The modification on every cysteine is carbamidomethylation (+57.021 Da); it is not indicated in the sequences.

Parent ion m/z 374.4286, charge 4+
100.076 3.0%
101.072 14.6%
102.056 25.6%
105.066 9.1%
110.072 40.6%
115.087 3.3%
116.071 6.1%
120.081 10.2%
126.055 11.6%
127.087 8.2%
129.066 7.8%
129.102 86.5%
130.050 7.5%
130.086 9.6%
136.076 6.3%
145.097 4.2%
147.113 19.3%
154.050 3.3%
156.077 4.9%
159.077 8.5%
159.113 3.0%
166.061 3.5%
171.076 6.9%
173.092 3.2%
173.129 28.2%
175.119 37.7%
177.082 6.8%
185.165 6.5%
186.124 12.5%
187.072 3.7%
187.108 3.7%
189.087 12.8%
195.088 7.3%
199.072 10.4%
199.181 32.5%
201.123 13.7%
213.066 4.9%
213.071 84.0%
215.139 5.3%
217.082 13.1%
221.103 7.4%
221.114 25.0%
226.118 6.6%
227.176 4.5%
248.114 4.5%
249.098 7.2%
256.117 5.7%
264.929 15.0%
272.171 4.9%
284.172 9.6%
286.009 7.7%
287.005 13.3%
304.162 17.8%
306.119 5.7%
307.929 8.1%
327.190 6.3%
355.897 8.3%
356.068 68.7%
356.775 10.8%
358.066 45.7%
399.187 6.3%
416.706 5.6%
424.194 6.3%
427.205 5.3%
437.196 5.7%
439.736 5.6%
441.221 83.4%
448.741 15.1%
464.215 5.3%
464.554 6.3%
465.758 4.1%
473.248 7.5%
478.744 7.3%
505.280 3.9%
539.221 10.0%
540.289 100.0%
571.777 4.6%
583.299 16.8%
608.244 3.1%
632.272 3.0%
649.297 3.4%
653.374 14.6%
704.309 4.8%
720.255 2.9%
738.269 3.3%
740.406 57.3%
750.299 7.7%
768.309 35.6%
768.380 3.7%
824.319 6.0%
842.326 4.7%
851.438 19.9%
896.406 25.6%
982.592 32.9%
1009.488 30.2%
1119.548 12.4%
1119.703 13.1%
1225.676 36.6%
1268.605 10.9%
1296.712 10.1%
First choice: SQHGESESIVHER
ID confidence: 99%
Next best: none close
Chemical formula: C60H95N21O24; Monoisotopic mass: 1493.6859 Da; Error: -0.4 ppm; Explained intensity: 34%; Cleavages seen: 9 of 12; From protein: Filaggrin-2 (FLG2, Q5D862); Protein positions: 1754-1766; Neutral mass: 1493.685 Da; Order not shown by the fragments: S1-Q2, G4-E5, S6-E7
Assignments:
y1	175.119
y2	304.162
y3	441.221
y3(2+)	221.114
y4	540.289
y5	653.374
y5(2+)	327.190
y6	740.406
y8(2+)	478.744
y10(2+)	571.777
y11(3+)	427.205
b3(2+)	177.082
b5	539.221
b8	842.326
y3-NH3	424.194
y7-H2O	851.438
b2-NH3	199.072
b6-H2O	608.244
b7-NH3	738.269
b8-H2O	824.319
Q immonium	101.072
E immonium	102.056
H immonium	110.072

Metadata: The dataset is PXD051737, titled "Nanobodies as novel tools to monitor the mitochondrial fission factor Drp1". Species: Homo sapiens. Recorded for this sample: strain: HEK293; material: cell lysate pull-down (bound fraction); extract: nanotrap immunoprecipitation. The digestion used trypsin. Note that the instrument was Q Exactive HF. The peak lists were processed by MaxQuant, which moves fragments of known charge to their 1+ m/z.